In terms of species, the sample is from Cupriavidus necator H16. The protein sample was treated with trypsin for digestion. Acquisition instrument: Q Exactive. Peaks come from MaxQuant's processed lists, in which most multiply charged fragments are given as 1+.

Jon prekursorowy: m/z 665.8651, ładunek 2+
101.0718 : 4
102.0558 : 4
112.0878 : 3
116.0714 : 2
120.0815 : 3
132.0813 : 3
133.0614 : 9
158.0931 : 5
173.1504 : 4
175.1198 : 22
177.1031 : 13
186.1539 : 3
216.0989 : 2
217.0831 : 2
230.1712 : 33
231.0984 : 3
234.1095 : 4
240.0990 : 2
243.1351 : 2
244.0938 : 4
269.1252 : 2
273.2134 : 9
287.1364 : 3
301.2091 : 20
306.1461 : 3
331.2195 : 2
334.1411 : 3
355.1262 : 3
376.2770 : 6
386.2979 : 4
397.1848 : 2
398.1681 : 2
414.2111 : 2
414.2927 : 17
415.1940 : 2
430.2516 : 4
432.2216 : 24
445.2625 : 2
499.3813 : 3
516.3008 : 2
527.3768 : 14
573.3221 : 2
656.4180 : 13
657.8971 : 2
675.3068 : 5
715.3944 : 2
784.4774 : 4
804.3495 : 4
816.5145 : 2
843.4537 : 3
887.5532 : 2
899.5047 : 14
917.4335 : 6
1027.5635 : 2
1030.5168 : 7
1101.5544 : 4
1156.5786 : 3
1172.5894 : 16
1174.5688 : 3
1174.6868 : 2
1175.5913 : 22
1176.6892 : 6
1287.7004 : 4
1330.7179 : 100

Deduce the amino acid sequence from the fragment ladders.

With m/z 665.8651 and charge 2+, the precursor has a neutral mass of 1329.716 Da.

For the y series, read from the C-terminus and start from water plus a proton (19.018):
y1 175.1198: +156.1020 = R
y3 432.2216: +257.1018 = a gap (could be A + W, or C(+57.02) + P, or E + Q, in either order)
y5 675.3068: +243.0852 = a gap (could be D + Q, or E + N, or G + W, in either order)
y6 804.3495: +129.0427 = E
y7 917.4335: +113.0840 = L/I
y8 1030.5168: +113.0833 = L/I
Between the last y ion and the whole peptide (MH+): 300.21 = A with the terminal +229.16

b series, N-terminal end first, starting from the mass of a proton (1.007):
b1 301.2091: +300.2018 = A with the terminal +229.16
b2 414.2927: +113.0836 = L/I
b3 527.3768: +113.0841 = L/I
b4 656.4180: +129.0412 = E
b5 784.4774: +128.0594 = Q
b6 899.5047: +115.0273 = D
b7 1027.5635: +128.0588 = Q
Subtract the last b ion from the whole peptide (MH+, less water): 285.15 = a gap (could be E + R, or V + W, in either order)

Given the precursor mass, the b ion at 1027.5635 and the y ion at 175.1198 break bonds that are 129.05 apart: E

[+229.1629]-ALIEQDQER is the matched peptide, and its calculated mass is 1329.709 Da. The mass differences alone cannot distinguish L from I.

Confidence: secure
Marked peaks: 101.0718 is Q immonium | 102.0558 is E immonium | 112.0878 is R-17 immonium | 158.0931 is y1-17 | 175.1198 is y1 | 230.1712 is whole tag | 273.2134 is a1 | 287.1364 is y2-17 | 301.2091 is b1 | 386.2979 is a2 | 414.2111 is y3-18 | 414.2927 is b2 | 415.1940 is y3-17 | 432.2216 is y3 | 499.3813 is a3 | 527.3768 is b3 | 656.4180 is b4 | 675.3068 is y5 | 784.4774 is b5 | 804.3495 is y6 | 899.5047 is b6 | 917.4335 is y7 | 1027.5635 is b7 | 1030.5168 is y8 | 1330.7179 is parent